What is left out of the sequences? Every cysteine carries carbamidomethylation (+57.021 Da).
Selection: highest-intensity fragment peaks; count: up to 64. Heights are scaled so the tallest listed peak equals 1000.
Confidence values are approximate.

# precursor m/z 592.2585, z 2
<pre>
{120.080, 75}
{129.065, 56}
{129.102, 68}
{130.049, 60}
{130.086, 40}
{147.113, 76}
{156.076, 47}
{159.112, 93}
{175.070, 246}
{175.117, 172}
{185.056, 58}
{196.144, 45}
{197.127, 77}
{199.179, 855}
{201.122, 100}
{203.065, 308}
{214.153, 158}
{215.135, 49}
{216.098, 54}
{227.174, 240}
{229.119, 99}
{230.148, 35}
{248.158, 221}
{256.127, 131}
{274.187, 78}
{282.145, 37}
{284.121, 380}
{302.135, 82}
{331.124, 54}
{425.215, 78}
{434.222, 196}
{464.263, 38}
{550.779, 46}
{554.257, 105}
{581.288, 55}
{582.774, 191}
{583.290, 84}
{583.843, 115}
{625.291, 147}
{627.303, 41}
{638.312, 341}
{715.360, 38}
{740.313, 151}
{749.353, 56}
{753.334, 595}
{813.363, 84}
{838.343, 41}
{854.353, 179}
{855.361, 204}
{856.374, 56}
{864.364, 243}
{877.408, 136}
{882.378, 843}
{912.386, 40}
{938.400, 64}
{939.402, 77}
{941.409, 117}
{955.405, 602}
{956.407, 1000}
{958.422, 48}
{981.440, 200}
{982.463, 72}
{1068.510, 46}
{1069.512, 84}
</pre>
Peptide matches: {"DSVEDGFGETK": "99%"}
Modified residues: none
Elemental formula: C49H74N12O22
Precursor error: -1.4 ppm
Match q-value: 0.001
Peak labels: immonium F (120.080), y_1-H2O+ (129.102), y_1-NH3+ (130.086), y_1+ (147.113), a_2+ (175.070), b_2-H2O+ (185.056), b_2+ (203.065), y_2-H2O+ (230.148), y_2+ (248.158), y_5-H2O++ (282.145), b_3-H2O+ (284.121), b_3+ (302.135), y_4+ (434.222), y_5+ (581.288), y_6+ (638.312), y_7+ (753.334), y_8-H2O+ (864.364), y_8+ (882.378), y_9+ (981.440)

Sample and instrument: Digestion protease: trypsin. MS instrument: Orbitrap Exploris 480 | fragmentation: HCD.